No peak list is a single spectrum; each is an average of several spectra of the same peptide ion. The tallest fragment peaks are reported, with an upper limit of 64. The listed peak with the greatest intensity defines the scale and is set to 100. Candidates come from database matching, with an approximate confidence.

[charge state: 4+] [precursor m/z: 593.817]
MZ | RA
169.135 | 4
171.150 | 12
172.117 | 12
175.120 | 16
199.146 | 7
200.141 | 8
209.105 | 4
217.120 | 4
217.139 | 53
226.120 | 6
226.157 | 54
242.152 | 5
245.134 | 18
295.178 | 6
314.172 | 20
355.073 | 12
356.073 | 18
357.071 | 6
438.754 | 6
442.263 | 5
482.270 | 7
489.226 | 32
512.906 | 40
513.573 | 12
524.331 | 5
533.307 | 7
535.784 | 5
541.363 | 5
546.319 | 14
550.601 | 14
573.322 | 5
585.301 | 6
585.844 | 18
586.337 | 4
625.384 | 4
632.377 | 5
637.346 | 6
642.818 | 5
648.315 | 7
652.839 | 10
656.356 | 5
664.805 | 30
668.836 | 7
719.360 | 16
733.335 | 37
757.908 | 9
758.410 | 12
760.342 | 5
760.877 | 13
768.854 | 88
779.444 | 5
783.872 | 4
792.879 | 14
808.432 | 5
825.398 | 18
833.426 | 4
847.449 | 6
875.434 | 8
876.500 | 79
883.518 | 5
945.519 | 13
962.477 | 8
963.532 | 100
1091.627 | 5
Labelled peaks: 963.53 is y9, 876.50 is y8, 585.84 is y11-18(2+), 175.12 is y1, 546.32 is y10(2+), 945.52 is y9-18, 758.41 is b7, 482.27 is y9(2+), 533.31 is y5, 438.75 is y8(2+), 779.44 is y7, 1091.63 is y10, 632.38 is y6, 586.34 is y11-17(2+)
Peptide matches:
- ITVNKN[+0.9840]SVPN[+0.9840]DPKSPFVTSGIR (tentative)
- ITVN[+0.9840]KNSVPN[+0.9840]DPKSPFVTSGIR (speculative)
- ITVN[+0.9840]KN[+0.9840]SVPNDPKSPFVTSGIR (speculative)
These differ only in where the modification sits.
Species: Escherichia coli

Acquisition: Taxonomy: Escherichia coli. The peptide ions were fragmented by HCD.